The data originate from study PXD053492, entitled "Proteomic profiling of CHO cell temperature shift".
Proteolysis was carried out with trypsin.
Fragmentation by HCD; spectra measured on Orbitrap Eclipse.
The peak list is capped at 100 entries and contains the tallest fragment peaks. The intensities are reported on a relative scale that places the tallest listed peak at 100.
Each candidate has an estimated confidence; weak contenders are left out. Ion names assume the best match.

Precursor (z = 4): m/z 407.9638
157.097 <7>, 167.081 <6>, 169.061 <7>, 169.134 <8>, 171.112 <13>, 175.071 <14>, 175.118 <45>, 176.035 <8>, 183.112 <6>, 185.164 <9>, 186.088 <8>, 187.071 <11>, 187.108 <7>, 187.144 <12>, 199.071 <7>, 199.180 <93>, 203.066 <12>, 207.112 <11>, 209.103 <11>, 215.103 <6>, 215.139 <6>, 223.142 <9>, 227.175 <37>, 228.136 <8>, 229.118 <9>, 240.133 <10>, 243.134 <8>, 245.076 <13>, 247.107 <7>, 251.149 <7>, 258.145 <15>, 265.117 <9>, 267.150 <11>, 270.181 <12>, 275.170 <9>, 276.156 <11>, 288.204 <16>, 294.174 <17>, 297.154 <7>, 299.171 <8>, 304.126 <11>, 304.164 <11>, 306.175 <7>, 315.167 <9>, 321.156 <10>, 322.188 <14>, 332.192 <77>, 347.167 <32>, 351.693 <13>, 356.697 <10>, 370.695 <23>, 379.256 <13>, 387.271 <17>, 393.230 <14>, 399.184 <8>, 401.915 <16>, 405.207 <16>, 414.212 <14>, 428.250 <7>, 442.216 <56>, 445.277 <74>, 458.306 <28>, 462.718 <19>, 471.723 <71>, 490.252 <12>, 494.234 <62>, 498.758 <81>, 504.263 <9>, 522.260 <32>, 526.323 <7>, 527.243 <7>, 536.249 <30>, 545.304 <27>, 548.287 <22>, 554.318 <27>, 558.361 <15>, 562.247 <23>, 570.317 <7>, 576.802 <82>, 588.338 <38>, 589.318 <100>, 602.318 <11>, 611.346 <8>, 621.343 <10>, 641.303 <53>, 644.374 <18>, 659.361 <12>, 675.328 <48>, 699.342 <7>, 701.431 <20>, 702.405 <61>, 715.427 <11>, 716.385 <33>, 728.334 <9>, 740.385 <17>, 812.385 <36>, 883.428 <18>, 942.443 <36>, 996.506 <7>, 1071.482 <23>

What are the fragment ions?
223.142 = y4²⁺, 258.145 = y2-NH3, 275.170 = y2, 276.156 = b2-H2O, 299.171 = internal-IGQ, 306.175 = b5²⁺, 315.167 = y3-NH3, 332.192 = y3, 370.695 = b6²⁺, 379.256 = a3, 405.207 = b7-H2O²⁺, 414.212 = b7²⁺, 428.250 = y4-NH3, 445.277 = y4, 462.718 = b8-H2O²⁺, 471.723 = b8²⁺, 526.323 = a4, 527.243 = b9-H2O²⁺, 536.249 = b9²⁺, 554.318 = b4, 558.361 = y5, 611.346 = b5, 740.385 = b6, 942.443 = b8, 1071.482 = b9

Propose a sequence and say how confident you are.
1) RHIFGESDELIGQK (99%)
Another precursor seems to contribute: AGVLAHLEEER/3 at m/z 408.55, with 175.118 = y1, 228.136 = b3, 304.164 = y2, 562.247 = y4, 675.328 = y5, 812.385 = y6, 883.428 = y7, 996.506 = y8